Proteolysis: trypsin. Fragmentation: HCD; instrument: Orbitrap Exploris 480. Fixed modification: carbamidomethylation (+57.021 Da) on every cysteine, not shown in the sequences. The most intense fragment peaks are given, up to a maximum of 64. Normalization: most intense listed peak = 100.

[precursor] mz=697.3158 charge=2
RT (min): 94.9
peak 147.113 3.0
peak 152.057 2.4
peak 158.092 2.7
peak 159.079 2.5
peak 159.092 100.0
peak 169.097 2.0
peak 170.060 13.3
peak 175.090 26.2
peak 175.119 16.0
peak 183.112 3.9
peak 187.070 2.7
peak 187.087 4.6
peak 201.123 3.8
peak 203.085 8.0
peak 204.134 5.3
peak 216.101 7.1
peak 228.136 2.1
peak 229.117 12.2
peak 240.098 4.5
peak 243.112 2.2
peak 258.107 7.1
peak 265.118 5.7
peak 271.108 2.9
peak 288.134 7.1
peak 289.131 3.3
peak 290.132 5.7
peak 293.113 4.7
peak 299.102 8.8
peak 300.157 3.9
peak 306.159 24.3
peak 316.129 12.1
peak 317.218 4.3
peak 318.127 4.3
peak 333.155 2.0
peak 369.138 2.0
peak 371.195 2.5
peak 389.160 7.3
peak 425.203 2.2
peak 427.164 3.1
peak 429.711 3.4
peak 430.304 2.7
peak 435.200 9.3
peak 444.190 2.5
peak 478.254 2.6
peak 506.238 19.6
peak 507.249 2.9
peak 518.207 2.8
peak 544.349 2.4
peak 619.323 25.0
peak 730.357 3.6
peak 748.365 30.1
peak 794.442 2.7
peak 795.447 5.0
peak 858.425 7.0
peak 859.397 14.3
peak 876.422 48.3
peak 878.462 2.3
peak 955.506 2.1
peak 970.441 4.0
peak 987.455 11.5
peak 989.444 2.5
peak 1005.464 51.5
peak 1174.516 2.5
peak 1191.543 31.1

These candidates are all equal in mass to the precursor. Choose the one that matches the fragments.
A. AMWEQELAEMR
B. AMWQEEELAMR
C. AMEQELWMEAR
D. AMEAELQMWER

A = AMWEQELAEMR. Count of matched b and y ions: 12 for A, 8 for B, 4 for C and 3 for D.

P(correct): 99%
Explained peaks:
175.119 y1
306.159 y2
435.200 y3
506.238 y4
619.323 y5
748.365 y6
876.422 y7
1005.464 y8
1191.543 y9
203.085 b2
389.160 b3
518.207 b4
158.092 y1-NH3
289.131 y2-NH3
730.357 y6-H2O
859.397 y7-NH3
429.711 y7-H2O++
987.455 y8-H2O
1174.516 y9-NH3
175.090 a2
240.098 internal EQ-H2O
258.107 internal EQ
288.134 internal WE-CO
290.132 internal MW-CO
316.129 internal WE
318.127 internal MW
371.195 internal QEL
444.190 internal WEQ
159.092 immonium W